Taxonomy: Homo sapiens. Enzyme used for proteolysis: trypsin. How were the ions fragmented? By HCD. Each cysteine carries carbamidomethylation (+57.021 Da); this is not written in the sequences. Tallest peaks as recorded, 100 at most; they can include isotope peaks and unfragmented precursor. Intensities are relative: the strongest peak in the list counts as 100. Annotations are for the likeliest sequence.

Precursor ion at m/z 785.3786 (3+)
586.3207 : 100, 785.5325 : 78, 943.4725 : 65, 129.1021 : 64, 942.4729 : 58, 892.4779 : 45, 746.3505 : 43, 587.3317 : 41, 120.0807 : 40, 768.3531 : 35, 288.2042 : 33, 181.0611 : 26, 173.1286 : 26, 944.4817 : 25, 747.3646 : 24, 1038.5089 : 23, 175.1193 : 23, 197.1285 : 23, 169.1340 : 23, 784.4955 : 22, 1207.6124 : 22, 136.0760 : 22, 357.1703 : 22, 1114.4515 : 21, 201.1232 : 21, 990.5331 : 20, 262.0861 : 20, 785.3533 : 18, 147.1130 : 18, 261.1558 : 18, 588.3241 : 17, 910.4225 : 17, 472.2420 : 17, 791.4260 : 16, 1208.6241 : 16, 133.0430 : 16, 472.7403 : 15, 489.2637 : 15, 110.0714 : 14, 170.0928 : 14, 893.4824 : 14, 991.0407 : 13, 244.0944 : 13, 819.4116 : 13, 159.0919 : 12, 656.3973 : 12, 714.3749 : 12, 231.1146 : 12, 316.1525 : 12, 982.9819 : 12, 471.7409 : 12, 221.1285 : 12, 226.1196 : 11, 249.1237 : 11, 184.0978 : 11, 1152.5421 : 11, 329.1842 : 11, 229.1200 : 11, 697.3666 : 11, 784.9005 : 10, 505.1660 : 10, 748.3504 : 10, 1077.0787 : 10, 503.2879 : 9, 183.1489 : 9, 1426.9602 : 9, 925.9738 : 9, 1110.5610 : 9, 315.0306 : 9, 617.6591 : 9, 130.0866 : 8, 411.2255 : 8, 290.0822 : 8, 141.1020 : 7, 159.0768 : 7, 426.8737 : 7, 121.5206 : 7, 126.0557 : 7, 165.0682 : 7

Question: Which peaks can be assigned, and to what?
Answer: y1-H2O (129.1021), y1-NH3 (130.0866), imm(Y) (136.0760), y1 (147.1130), y2 (261.1558), b2 (262.0861), y4 (503.2879), b4 (505.1660), y11^2 (697.3666), y6 (747.3646), y13^2 (819.4116), y7 (910.4225), y16^2 (982.9819), y8 (1038.5089), y9 (1152.5421)

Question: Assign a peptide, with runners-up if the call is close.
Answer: NM[Oxidation]QDLVEDLKNKYEDEINK - high
Likely interfering peptide: LCSDIDECEMGVPVCPPASSK, 3+, precursor 784.34. Ions: y5 (489.2637), y6 (586.3207), y7 (746.3505), y9 (942.4729)